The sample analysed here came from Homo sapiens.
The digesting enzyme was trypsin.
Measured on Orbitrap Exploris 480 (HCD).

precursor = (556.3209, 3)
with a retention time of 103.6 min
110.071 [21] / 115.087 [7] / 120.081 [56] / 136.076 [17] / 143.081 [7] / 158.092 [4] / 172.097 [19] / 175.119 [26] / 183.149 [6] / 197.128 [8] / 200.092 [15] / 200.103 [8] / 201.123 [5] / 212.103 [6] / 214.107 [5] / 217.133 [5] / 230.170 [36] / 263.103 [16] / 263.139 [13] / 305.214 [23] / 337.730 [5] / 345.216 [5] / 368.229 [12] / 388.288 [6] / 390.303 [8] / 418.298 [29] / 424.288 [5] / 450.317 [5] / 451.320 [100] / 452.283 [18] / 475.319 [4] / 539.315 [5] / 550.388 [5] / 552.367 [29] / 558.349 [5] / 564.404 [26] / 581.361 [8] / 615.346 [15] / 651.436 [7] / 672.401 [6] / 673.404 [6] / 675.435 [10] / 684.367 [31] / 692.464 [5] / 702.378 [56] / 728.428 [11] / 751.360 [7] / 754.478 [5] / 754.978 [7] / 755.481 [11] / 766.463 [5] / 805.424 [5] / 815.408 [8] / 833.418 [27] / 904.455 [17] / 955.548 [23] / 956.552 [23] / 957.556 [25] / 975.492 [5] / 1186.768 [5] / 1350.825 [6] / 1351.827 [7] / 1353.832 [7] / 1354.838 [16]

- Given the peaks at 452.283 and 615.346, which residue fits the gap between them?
  Observed 163.063, residue mass 163.063, matched to tyrosine (Y).

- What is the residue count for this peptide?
  9 residues in total.

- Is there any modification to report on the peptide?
  Yes (a TMTpro tag on the N-terminus and a TMTpro tag on K9).

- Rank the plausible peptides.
  [+304.2071]-FYSMAAQIK[+304.2071], very strong

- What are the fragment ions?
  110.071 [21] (?) / 115.087 [7] (int AA-CO) / 120.081 [56] (imm(F)) / 136.076 [17] (imm(Y)) / 143.081 [7] (int AA) / 158.092 [4] (?) / 172.097 [19] (?) / 175.119 [26] (?) / 183.149 [6] (?) / 197.128 [8] (?) / 200.092 [15] (?) / 200.103 [8] (int AQ) / 201.123 [5] (?) / 212.103 [6] (?) / 214.107 [5] (?) / 217.133 [5] (?) / 230.170 [36] (?) / 263.103 [16] (?) / 263.139 [13] (?) / 305.214 [23] (intact tag) / 337.730 [5] (?) / 345.216 [5] (?) / 368.229 [12] (?) / 388.288 [6] (?) / 390.303 [8] (?) / 418.298 [29] (?) / 424.288 [5] (a1) / 450.317 [5] (?) / 451.320 [100] (y1) / 452.283 [18] (b1) / 475.319 [4] (?) / 539.315 [5] (?) / 550.388 [5] (?) / 552.367 [29] (?) / 558.349 [5] (?) / 564.404 [26] (y2) / 581.361 [8] (?) / 615.346 [15] (b2) / 651.436 [7] (?) / 672.401 [6] (?) / 673.404 [6] (?) / 675.435 [10] (y3-NH3) / 684.367 [31] (b3-H2O) / 692.464 [5] (y3) / 702.378 [56] (b3) / 728.428 [11] (?) / 751.360 [7] (?) / 754.478 [5] (?) / 754.978 [7] (?) / 755.481 [11] (?) / 766.463 [5] (?) / 805.424 [5] (a4) / 815.408 [8] (b4-H2O) / 833.418 [27] (b4) / 904.455 [17] (b5) / 955.548 [23] (?) / 956.552 [23] (?) / 957.556 [25] (?) / 975.492 [5] (b6) / 1186.768 [5] (?) / 1350.825 [6] (?) / 1351.827 [7] (?) / 1353.832 [7] (?) / 1354.838 [16] (?)

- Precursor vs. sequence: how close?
  Computed m/z 556.3209, giving 0.0 ppm error.

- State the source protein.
  Conserved oligomeric Golgi complex subunit 1 (COG1, Q8WTW3), residues 114 to 122.

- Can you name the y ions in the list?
  y1, y2 and y3.